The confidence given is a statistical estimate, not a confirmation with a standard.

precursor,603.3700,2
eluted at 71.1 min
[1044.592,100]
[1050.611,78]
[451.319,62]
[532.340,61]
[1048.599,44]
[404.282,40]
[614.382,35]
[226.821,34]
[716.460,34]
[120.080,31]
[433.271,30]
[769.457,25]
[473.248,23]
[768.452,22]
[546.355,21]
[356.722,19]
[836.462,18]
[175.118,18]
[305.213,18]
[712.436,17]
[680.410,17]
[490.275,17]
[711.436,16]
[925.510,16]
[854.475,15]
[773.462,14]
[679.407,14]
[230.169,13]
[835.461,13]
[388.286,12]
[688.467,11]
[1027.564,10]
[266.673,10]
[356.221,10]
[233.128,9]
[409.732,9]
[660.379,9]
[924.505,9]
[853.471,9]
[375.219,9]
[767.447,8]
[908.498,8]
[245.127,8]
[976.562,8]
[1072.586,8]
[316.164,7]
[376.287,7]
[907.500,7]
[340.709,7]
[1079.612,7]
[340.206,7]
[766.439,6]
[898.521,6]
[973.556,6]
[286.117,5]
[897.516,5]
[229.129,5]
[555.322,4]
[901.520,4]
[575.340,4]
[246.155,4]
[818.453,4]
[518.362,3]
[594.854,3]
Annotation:
175.118  y1 +R
246.155  y2 +A
490.275  y4 +PF
660.379  y6 +GI
773.462  y7 +L
433.271  b1 +(+304.21)-Q
546.355  b2 +L
716.460  b4 +GI
229.129  y2-NH3
473.248  y4-NH3
518.362  a2
688.467  a4
594.854  prec-NH3^2
120.080  F immonium
305.213  intact tag
Interpretation: (+304.21)-QLGIPFAR - very strong
Modifications: a TMTpro tag on the N-terminus | Theoretical neutral mass: 1204.7253 Da | Explained intensity: 22% | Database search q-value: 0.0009
Probable second peptide in the scan: (+304.21)-VQFSSAIGPYK(+304.21)/3 at m/z 602.35, with y1 451.319, b2 532.340, y2 614.382, b3 679.407, y3 711.436, b4 766.439, y4 768.452, b5 853.471, b6 924.505

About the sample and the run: Protease used: trypsin. Note that the instrument was Orbitrap Fusion Lumos.